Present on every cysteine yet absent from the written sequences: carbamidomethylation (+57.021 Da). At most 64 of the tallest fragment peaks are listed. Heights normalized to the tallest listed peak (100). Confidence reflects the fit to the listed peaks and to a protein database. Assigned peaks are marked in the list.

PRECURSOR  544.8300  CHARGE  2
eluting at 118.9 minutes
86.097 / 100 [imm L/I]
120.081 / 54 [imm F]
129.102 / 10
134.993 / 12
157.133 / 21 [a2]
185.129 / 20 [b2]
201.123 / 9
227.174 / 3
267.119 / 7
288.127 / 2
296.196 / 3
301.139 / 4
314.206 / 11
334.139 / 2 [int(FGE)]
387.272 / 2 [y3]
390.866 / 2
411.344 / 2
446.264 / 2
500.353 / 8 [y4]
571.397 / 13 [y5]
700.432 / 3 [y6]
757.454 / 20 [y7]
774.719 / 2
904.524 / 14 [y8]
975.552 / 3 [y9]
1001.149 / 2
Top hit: LAFGEALVLR
Assignment confidence: 99%
Lower-ranked matches: n/a
Modifications: none
Formula: C51H85N13O13
Error: +5.9 ppm
Explained intensity: 79%
Protein match: RSD-2 domain-containing protein (rsd-2, Q9XUE3)
Location: 1020-1029
Taxon: Caenorhabditis elegans
Precursor neutral mass: 1087.645 Da

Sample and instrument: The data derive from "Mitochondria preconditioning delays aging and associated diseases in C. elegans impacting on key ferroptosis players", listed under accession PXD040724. Sample organism: Caenorhabditis elegans. About 4000 worms per sample lysed with a TissueLyser II, in-solution tryptic digestion, micro-SPE clean-up, LC-MS/MS on a Q Exactive. The sample: material: whole worms; extract: tryptic digest of worm lysate. Digested with trypsin. Source instrument: Q Exactive.